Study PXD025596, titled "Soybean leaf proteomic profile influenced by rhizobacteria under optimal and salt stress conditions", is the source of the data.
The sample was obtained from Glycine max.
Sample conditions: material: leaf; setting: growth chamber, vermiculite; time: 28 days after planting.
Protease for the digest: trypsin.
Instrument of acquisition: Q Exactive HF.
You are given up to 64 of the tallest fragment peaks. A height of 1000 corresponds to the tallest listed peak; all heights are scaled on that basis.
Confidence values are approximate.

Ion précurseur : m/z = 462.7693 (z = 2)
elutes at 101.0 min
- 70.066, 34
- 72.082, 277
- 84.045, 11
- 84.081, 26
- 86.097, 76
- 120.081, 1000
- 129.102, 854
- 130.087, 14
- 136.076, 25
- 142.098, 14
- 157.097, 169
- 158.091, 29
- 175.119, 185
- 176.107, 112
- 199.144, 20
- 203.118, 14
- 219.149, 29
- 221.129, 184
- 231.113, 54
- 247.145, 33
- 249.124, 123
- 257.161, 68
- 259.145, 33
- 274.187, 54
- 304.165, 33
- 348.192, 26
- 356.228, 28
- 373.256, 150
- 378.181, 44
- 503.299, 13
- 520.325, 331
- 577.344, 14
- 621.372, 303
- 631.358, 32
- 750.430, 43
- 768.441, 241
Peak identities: 175.119 (y1 +R), 274.187 (y2 +V), 373.256 (y3 +V), 520.325 (y4 +F), 621.372 (y5 +T), 768.441 (y6 +F), 157.097 (b2 +GV), 304.165 (b3 +F), 158.091 (y1-NH3), 257.161 (y2-NH3), 356.228 (y3-NH3), 503.299 (y4-NH3), 129.102 (a2), 199.144 (int(VV)), 219.149 (int(VF-CO)), 221.129 (int(FT-CO)), 231.113 (int(FT-H2O)), 247.145 (int(VF)), 249.124 (int(FT)), 348.192 (int(VFT)), 72.082 (imm(V)), 120.081 (imm(F))
Call: GVFTFVVR
Posterior probability: 99%
Bond coverage: 6 of 7 | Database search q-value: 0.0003 | Measured neutral mass: 923.524 Da | Residues the ladder does not order: G1-V2